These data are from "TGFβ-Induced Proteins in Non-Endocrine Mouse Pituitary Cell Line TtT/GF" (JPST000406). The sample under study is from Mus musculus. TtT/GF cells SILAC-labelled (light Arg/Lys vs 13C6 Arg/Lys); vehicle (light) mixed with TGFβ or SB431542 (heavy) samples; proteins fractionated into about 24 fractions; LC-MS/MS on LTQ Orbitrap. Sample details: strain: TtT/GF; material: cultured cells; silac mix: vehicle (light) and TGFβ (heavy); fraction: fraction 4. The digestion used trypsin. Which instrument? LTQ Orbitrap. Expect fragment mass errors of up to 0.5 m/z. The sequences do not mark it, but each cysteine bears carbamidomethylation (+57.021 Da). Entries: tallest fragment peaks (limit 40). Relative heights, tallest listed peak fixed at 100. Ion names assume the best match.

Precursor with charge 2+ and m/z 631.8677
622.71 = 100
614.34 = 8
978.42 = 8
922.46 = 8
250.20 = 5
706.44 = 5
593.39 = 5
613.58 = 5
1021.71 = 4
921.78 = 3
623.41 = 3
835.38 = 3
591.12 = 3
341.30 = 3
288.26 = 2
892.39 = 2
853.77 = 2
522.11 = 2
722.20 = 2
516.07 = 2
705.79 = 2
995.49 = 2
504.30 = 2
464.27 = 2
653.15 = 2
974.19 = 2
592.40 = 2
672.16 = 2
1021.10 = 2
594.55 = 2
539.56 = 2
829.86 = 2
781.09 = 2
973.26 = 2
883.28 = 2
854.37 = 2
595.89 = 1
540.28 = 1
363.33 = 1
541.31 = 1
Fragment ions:
622.71	precursor-H2O^2+
922.46	y8
250.20	y2
706.44	y6
593.39	y5
1021.71	y9
835.38	y7
341.30	b3
288.26	y5-H2O^2+
594.55	y5 isotope
Call: QLVSELETLPK[+6.0201] [almost certain, 99%]
Bond coverage: 6 of 10
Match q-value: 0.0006
Protein: Coiled-coil domain-containing protein 22 (Ccdc22, Q9JIG7)
Taxon: Mus musculus
Observed mass: 1261.721 Da
Order taken from the database: Q1-L2, E7-L9, P10-K11